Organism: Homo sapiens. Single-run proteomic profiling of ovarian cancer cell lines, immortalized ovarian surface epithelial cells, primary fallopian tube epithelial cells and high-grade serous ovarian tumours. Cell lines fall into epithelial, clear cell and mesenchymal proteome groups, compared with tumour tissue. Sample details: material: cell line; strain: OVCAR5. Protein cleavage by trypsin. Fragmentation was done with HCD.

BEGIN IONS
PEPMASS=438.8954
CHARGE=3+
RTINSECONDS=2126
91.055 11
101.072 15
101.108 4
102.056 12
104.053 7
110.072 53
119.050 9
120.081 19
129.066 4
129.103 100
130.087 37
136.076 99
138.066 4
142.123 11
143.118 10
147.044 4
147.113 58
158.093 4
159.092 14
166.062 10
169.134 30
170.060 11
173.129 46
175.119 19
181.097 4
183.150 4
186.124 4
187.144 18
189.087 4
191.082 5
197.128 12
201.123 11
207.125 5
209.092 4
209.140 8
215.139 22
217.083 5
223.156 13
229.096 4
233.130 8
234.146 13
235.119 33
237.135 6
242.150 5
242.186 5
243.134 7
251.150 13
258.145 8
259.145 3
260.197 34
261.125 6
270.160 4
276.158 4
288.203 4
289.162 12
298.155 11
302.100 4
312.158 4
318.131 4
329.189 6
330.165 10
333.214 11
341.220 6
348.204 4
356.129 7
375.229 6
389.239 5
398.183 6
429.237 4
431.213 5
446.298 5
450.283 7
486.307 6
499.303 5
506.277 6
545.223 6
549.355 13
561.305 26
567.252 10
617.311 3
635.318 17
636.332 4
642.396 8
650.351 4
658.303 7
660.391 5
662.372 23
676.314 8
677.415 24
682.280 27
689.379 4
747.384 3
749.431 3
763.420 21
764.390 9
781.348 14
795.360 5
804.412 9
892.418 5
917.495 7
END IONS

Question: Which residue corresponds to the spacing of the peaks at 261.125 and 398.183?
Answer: The residue mass of histidine (H) is 137.059, which matches the gap of 137.058.

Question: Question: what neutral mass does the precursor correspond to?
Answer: 1313.664 Da, i.e. (m/z − 1.00728) × 3.

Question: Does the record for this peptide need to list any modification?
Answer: The answer is no.

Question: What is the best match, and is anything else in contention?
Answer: YPHIKDGEDLK [near certain, 99%]

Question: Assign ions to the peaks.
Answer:
101.108 imm K
102.056 imm E
110.072 imm H
129.103 y1-H2O
130.087 y1-NH3
136.076 imm Y
147.113 y1
233.130 a2
242.186 y2-H2O
260.197 y2
261.125 b2
302.100 internal DGE
348.204 internal PHI
375.229 y3
398.183 b3
658.303 y6-H2O
676.314 y6
804.412 y7
917.495 y8